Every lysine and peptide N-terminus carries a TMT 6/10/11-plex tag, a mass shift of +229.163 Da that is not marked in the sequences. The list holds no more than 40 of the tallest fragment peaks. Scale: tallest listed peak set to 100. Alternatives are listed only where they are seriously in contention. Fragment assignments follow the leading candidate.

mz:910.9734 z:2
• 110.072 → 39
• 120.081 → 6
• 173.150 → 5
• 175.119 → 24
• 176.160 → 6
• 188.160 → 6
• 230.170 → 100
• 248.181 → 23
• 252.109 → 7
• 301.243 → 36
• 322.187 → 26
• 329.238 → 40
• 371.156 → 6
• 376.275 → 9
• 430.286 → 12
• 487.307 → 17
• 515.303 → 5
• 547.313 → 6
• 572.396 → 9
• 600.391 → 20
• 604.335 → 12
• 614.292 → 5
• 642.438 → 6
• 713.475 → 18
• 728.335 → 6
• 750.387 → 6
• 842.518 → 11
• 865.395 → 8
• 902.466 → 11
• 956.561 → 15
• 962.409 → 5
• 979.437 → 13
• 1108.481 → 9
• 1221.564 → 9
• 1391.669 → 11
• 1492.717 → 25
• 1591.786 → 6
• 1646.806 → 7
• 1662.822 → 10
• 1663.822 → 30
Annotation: y1 +R = 175.119 | y2 +F = 322.187 | y4 +YE = 614.292 | y5 +N = 728.335 | y6 +H = 865.395 | y7 +N = 979.437 | y8 +E = 1108.481 | y9 +L = 1221.564 | y11 +GL = 1391.669 | y12 +T = 1492.717 | b1 +V = 329.238 | b2 +T = 430.286 | b3 +G = 487.307 | b4 +L = 600.391 | b5 +L = 713.475 | b6 +E = 842.518 | b7 +N = 956.561 | b8^2 +H = 547.313 | b9^2 +N = 604.335 | b11^2 +YE = 750.387 | y7-NH3 = 962.409 | a1 = 301.243 | a4 = 572.396 | precursor-NH3^2 = 902.466 | int NH = 252.109 | Imm-H = 110.072 | Imm-F = 120.081 | cleaved tag = 230.170
Peptide candidates:
  VTGLLENHNYEFR, 0.99
Modified residues: only the fixed ones
Theoretical neutral mass: 1819.9420 Da
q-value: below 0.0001
Organism: Equus caballus
Precursor neutral mass: 1819.932 Da

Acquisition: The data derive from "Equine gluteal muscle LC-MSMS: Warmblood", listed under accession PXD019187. The sample was prepared from Equus caballus. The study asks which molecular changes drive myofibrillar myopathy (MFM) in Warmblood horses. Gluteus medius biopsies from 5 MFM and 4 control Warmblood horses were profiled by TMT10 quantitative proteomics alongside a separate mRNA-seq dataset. Sample details: strain: Warmblood; material: gluteus medius muscle; mixed groups: myofibrillar myopathy and control horses in one TMT10 set; extract: RIPA buffer protein extract, tryptic peptides. Digestion of the proteins employed trypsin. The mass spectrometer was Q Exactive HF.